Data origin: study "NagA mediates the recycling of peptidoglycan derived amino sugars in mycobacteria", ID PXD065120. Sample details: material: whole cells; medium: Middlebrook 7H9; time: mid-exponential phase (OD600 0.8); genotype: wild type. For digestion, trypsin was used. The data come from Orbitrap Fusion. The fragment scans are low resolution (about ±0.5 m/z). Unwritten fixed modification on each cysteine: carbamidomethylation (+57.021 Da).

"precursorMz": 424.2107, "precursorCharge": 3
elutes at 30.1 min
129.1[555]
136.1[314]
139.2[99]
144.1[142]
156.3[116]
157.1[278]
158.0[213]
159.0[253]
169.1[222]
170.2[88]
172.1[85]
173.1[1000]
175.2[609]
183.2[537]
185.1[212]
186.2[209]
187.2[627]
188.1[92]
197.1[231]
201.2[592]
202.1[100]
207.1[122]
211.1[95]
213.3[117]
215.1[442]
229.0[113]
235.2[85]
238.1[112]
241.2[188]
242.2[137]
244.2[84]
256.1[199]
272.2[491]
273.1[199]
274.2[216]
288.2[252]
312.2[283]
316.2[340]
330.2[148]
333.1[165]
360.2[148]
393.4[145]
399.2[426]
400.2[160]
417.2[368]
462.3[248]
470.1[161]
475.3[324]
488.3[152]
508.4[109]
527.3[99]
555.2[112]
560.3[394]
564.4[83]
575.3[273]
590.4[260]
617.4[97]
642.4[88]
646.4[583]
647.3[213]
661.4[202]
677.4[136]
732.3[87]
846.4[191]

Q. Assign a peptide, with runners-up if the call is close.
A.
  VDPIGGAADYHR (confidence 99%)

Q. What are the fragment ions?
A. 136.1 is imm(Y) | 175.2 is y1 | 187.2 is a2 | 197.1 is b2-H2O | 215.1 is b2 | 312.2 is y2 or b3 | 399.2 is b9++ | 475.3 is y3 | 590.4 is y4 | 661.4 is y5 | 846.4 is y8

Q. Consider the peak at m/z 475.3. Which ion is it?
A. mz=475.3; ion=y3; description=the last 3 residues (YHR), charge 1+

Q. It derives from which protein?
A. L-carnitine dehydratase/bile acid-inducible protein F (MSMEG_2468, A0QV70), residues 46 to 57.

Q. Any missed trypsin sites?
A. No missed cleavages.